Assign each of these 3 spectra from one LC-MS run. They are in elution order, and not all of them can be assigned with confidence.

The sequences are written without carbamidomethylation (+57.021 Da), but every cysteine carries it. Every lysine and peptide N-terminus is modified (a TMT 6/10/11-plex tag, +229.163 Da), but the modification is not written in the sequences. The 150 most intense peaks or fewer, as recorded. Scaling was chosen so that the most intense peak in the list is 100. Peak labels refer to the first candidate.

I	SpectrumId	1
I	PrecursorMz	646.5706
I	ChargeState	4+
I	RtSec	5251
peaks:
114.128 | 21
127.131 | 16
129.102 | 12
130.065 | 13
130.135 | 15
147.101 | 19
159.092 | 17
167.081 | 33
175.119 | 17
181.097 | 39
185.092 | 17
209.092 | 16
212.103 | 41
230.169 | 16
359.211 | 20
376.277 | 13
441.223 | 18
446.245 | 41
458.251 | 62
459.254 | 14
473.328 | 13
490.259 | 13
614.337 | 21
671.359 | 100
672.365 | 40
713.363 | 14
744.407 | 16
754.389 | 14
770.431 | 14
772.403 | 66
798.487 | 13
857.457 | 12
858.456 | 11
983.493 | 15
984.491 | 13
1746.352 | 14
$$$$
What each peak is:
y1 +R	175.119
y3 +PW	458.251
y7	770.431
y8 +S	857.457
b1 +E	359.211
b2 +S	446.245
b4 +PA	614.337
b5 +G	671.359
b6 +T	772.403
b8 +PN	983.493
y3-NH3	441.223
b6-H2O	754.389
a6	744.407
internal SP-H2O	167.081
internal SP	185.092
internal PN	212.103
Imm-W	159.092
cleaved tag	230.169
reporter ion	127.131
reporter ion	130.135
y3 13C	459.254
b5 13C	672.365
y8 13C	858.456
b8 13C	984.491
ID: ESPAGTPNPTPPSS[+79.9663]PSVGGVPWR
Estimated confidence: 0.45
Alternative assignments: ESPAGTPNPT[+79.9663]PPSSPSVGGVPWR [0.30]; ESPAGTPNPTPPS[+79.9663]SPSVGGVPWR [0.10]
Protein's organism: Mus musculus

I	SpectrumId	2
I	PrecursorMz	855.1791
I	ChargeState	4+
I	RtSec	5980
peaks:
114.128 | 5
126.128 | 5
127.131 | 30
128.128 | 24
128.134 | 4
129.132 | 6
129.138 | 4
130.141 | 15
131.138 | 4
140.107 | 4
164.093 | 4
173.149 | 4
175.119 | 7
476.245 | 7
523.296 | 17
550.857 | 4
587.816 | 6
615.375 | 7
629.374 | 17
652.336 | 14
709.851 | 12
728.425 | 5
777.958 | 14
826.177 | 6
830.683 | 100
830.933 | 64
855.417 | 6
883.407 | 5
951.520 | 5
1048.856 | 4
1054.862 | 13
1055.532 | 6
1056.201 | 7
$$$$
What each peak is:
y1 +R	175.119
y4 +ETA	476.245
y7^2 +PKD	523.296
y8^2 +E	587.816
y9^2 +E	652.336
y10^2 +D	709.851
b7^2	629.374
b9^2 +PT	728.425
b10^2 +V	777.958
y13-H3PO4^2	883.407
b13-H3PO4^2	951.520
precursor-H3PO4^4	830.683
reporter ion	126.128
reporter ion	127.131
reporter ion	128.128
reporter ion	128.134
reporter ion	129.132
reporter ion	129.138
reporter ion	130.141
reporter ion	131.138
precursor-H3PO4^4 13C	830.933
ID: LLKEGEEPTVYS[+79.9663]DDEEPKDETAR
Estimated confidence: 0.75
Alternative assignments: LLKEGEEPTVY[+79.9663]SDDEEPKDETAR [0.15]
Protein's organism: Mus musculus

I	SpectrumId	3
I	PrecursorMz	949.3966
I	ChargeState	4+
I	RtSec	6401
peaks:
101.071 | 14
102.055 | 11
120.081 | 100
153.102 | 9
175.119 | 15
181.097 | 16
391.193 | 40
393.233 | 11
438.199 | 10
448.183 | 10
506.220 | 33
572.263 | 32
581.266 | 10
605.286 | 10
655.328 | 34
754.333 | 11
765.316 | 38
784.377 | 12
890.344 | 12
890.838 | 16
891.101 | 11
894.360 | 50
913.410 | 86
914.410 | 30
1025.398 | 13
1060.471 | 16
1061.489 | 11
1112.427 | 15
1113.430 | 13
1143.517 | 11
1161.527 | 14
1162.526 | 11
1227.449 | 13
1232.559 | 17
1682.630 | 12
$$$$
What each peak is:
y1 +R	175.119
y3 +SE	391.193
y4 +D	506.220
y5 +V	605.286
y6 +C	765.316
y7 +E	894.360
y8 +M	1025.398
y9 +S	1112.427
y10 +D	1227.449
y14	1682.630
y15^2 +P	890.344
b1 +Y	393.233
b3 +FD	655.328
b4 +E	784.377
b5 +E	913.410
b6 +F	1060.471
b7 +T	1161.527
b8 +A	1232.559
b7-H2O	1143.517
internal PPDQ	438.199
internal TAQM[+15.9949]	448.183
Imm-Q	101.071
Imm-E	102.055
Imm-F	120.081
y15^2 13C	890.838
b5 13C	914.410
y9 13C	1113.430
b7 13C	1162.526
ID: YFDEEFTAQM[+15.9949]ITIT[+79.9663]PPDQDDSMECVDSER
Estimated confidence: 0.80
Alternative assignments: YFDEEFTAQM[+15.9949]IT[+79.9663]ITPPDQDDSMECVDSER [0.20]
Protein's organism: Mus musculus

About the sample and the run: The sample analysed here came from Mus musculus. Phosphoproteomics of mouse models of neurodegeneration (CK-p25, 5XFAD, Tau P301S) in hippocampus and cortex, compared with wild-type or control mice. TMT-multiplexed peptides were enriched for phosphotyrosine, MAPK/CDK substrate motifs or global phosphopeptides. Protein digestion was performed with trypsin. The spectra were recorded with HCD fragmentation.